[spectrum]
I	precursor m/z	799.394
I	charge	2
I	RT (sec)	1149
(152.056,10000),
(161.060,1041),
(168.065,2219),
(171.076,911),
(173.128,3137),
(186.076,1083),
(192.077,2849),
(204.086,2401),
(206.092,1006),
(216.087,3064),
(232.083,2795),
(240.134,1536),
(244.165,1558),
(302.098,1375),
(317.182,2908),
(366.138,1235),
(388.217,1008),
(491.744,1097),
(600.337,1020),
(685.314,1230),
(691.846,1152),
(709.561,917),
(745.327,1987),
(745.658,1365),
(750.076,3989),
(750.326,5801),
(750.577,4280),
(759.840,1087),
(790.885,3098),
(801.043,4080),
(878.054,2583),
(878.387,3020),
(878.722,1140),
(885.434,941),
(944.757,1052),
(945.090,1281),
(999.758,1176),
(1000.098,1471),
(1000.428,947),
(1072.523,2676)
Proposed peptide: QSPAAAPGGTDEKPSGK
Match confidence: 55%
Could also be: none of these (45%)
Peaks accounted for: y4 = 388.22, y15^2 = 691.85, parent-NH3^2 = 790.89, y11 = 1072.52

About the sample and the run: The enzyme used for digestion was trypsin. Precursors were fragmented using HCD.